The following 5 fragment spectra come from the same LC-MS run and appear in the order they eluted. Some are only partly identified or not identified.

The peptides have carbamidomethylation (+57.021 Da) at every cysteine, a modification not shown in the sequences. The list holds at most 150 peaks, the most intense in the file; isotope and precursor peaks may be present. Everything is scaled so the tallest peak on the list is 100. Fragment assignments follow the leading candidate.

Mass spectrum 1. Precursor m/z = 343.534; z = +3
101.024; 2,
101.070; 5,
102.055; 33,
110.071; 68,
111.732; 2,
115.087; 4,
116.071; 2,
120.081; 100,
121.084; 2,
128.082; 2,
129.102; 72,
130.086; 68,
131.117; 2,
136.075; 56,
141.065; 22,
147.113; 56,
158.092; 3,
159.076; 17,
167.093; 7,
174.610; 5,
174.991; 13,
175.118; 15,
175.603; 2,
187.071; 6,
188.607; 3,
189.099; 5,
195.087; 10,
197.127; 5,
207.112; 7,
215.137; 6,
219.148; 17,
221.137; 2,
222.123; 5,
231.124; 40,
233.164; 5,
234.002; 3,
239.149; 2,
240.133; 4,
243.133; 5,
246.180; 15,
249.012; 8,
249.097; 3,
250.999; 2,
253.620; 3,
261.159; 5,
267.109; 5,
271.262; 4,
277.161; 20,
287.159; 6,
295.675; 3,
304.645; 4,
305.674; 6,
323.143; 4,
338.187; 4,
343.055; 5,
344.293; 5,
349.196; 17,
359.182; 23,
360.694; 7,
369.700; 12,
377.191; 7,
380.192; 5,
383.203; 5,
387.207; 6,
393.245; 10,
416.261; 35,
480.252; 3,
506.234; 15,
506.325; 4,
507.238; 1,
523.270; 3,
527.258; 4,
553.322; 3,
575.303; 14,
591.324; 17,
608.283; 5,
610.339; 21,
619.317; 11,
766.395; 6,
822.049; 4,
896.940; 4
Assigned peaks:
101.070: a1
102.055: immonium E
110.071: immonium H
120.081: b2-H2O++
129.102: y1-H2O
130.086: y1-NH3
147.113: y1
188.607: b3-H2O++
189.099: b3-NH3++
197.127: y3++
239.149: b2-H2O
240.133: b2-NH3
246.180: y2
253.620: b4-NH3++
377.191: b3-NH3
380.192: int HEL
383.203: b6-H2O++
393.245: y3
506.234: b4-NH3
506.325: y4
507.238: b4-NH3 iso1
523.270: b4
527.258: int HELF
619.317: b5-NH3
766.395: b6-NH3
Interpretation: QKHELFVK 0.90

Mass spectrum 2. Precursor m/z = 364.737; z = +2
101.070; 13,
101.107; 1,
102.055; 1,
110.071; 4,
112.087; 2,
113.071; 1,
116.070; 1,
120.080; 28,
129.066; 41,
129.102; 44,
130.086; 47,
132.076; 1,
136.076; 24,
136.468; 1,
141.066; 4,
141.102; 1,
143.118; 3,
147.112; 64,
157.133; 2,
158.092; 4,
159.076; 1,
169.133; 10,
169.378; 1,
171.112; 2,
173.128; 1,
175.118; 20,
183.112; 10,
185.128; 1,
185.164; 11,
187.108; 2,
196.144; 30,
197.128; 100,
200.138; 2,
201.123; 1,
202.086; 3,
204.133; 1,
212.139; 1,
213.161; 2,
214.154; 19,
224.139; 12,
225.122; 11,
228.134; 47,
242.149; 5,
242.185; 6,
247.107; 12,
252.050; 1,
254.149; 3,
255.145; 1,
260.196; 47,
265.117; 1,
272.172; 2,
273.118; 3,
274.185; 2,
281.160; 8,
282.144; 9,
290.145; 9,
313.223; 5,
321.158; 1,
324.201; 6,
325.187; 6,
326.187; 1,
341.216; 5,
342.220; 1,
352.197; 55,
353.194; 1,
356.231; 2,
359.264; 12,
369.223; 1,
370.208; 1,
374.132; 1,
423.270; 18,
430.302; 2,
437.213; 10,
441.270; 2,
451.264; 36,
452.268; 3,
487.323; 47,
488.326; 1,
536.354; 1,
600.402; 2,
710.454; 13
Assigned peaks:
101.070: a1
101.107: immonium K
129.066: int GA
129.102: y1-H2O
130.086: y1-NH3
143.118: int IG-CO
147.112: y1
171.112: int IG
185.164: int VI-CO
213.161: int VI
214.154: a2
224.139: b2-H2O
225.122: b2-NH3
228.134: int GAV
242.149: b2
242.185: y2-H2O
260.196: y2
281.160: b3-H2O
282.144: b3-NH3
341.216: int IGAV
342.220: int IGAV iso1
352.197: b4-H2O
359.264: y3
370.208: b4
430.302: y4
451.264: b5-H2O
452.268: b5-H2O iso1
487.323: y5
488.326: y5 iso1
600.402: y6
Interpretation: QIGAVIK 0.50; or QIGAVLK 0.50
Leucine and isoleucine cannot be told apart here.

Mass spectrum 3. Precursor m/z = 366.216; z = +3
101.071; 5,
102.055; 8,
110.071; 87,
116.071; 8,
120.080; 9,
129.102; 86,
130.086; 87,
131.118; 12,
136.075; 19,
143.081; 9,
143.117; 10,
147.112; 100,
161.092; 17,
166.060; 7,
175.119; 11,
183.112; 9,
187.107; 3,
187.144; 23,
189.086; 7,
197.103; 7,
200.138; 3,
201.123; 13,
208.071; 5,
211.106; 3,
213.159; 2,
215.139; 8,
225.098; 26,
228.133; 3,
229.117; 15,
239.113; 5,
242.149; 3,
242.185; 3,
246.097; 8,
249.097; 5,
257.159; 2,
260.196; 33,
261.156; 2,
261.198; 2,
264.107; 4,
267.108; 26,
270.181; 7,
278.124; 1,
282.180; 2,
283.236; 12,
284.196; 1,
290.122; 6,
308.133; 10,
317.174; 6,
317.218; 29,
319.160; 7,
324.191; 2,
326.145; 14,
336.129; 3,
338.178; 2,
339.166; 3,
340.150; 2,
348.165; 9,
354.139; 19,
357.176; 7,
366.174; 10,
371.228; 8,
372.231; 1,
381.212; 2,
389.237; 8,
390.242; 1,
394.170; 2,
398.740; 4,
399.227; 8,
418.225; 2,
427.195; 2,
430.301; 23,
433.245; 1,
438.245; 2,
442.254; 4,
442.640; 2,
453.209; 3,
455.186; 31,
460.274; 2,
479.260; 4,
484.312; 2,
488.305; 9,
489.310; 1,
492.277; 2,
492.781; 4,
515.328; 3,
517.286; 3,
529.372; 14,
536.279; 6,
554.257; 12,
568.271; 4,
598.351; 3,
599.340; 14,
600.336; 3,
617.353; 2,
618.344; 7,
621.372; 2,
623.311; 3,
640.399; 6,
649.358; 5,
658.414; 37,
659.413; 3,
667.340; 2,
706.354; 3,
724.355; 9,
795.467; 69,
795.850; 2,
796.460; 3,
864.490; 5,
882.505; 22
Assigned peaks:
102.055: immonium E
110.071: immonium H
129.102: y1-H2O
130.086: y1-NH3
147.112: y1
161.092: int TS-CO
187.144: a2
189.086: int TS
197.103: int SH-CO
201.123: int EV-CO
211.106: int EV-H2O
213.159: int VL
215.139: b2
225.098: int SH
229.117: int EV
239.113: int HE-CO
242.185: y2-H2O
249.097: int HE-H2O
260.196: y2
261.198: y2 iso1
267.108: int HE
270.181: int VLG
284.196: int LGL
308.133: int TSH-H2O
317.218: y3
326.145: int TSH
336.129: int SHE-H2O
348.165: int HEV-H2O
354.139: int SHE
366.174: int HEV
389.237: y7-H2O++
430.301: y4
433.245: y8-NH3++
453.209: int SHEV
455.186: int TSHE
479.260: int HEVL
492.277: y9++
529.372: y5
568.271: b5
640.399: y6-H2O
658.414: y6
659.413: y6 iso1
667.340: b6
795.467: y7
864.490: y8-H2O
882.505: y8
Interpretation: ITSHEVLGLK 0.99

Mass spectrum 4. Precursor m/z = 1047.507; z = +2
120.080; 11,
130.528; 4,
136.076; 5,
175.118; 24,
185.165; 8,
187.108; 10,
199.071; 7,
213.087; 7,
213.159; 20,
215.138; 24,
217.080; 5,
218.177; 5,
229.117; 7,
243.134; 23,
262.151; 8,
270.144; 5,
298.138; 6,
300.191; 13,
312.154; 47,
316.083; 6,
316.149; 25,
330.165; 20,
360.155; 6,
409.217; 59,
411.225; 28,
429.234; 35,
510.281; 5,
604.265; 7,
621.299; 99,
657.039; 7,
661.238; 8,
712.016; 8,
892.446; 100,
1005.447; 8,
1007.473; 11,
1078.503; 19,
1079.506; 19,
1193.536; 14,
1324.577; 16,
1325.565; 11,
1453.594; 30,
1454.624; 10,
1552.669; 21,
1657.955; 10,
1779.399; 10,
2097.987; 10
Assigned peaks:
120.080: immonium F
175.118: y1
185.165: int VL-CO
187.108: int SV
199.071: int ES-H2O
213.087: int PD
213.159: int VL
215.138: a2
217.080: int ES
229.117: int VE
243.134: b2
262.151: y2
298.138: int ESV-H2O
300.191: int SVL
312.154: b3-H2O
316.149: int ESV
330.165: b3
360.155: int VEM
409.217: y3
411.225: b4-H2O
429.234: b4
604.265: y5-NH3
621.299: y5
892.446: y8
1007.473: y9
1078.503: y10
1079.506: y10 iso1
1193.536: y11
1324.577: y12
1552.669: y14
Interpretation: IESVLVEMDADGTIPDFSR 0.99

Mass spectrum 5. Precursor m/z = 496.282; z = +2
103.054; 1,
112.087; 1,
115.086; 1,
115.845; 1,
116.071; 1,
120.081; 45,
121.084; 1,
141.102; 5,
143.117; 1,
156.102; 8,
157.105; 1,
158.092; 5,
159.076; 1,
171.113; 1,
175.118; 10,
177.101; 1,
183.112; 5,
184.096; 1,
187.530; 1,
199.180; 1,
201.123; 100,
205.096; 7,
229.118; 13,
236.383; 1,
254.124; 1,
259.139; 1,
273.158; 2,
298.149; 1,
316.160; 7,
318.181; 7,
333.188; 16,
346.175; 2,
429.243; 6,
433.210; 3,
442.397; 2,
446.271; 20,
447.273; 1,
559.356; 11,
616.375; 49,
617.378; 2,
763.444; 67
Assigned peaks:
112.087: immonium R-NH3
120.081: immonium F
121.084: immonium F iso1
143.117: int GL-CO
158.092: y1-NH3
159.076: int GT
171.113: int GL
175.118: y1
177.101: int FG-CO
201.123: a2
205.096: int FG
229.118: b2
259.139: y2-NH3
316.160: y3-NH3
318.181: int IFG
333.188: y3
429.243: y4-NH3
433.210: b4
446.271: y4
447.273: y4 iso1
559.356: y5
616.375: y6
617.378: y6 iso1
763.444: y7
Interpretation: DIFGLLGTR 0.99

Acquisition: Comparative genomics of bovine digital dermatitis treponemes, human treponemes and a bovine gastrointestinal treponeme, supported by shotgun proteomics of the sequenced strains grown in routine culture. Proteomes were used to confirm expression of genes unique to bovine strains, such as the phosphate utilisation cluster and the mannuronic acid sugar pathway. Digest: trypsin. Which instrument? Q Exactive.